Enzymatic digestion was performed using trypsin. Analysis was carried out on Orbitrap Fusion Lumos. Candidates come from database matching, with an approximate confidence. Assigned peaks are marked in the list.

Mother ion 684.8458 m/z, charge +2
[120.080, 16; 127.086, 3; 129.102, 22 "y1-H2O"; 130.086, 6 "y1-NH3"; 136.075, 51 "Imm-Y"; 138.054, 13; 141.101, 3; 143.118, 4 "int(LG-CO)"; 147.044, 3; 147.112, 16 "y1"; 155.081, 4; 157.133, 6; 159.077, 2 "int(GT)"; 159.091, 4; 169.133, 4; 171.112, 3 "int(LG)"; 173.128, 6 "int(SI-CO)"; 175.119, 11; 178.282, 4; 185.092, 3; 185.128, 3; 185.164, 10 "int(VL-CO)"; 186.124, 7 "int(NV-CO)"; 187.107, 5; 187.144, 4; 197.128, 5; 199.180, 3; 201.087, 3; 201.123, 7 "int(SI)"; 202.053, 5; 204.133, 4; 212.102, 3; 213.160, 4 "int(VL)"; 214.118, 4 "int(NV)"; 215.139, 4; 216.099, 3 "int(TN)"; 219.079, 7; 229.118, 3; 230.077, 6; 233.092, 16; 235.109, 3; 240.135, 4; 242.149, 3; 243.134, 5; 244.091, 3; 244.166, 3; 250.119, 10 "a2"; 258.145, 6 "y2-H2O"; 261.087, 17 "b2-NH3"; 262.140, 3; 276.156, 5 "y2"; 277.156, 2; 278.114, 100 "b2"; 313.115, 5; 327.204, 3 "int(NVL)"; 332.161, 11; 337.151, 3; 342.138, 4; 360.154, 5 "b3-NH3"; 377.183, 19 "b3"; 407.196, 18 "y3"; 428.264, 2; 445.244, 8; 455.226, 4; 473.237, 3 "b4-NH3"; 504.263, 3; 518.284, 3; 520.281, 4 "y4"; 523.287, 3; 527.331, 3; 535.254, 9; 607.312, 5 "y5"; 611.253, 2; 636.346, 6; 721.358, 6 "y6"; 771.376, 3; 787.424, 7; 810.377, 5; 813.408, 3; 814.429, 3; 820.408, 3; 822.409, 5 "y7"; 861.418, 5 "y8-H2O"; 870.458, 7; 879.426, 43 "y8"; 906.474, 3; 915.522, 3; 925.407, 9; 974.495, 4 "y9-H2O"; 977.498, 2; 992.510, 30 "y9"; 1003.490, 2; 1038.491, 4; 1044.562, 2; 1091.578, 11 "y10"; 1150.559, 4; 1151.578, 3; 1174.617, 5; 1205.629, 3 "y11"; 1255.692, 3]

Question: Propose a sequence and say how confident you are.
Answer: YNVLGTNSIMEK [very strong, 99%]

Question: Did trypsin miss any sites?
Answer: Missed cleavages: none.

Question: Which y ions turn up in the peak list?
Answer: y1, y2, y3, y4, y5, y6, y7, y8, y9, y10 and y11.

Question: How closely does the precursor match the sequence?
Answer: The calculated m/z equals 684.8450; accordingly, the error equals +1.1 ppm.

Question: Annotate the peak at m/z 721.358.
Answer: m/z 721.358, ion y6, the last 6 residues (NSIMEK), charge 1+.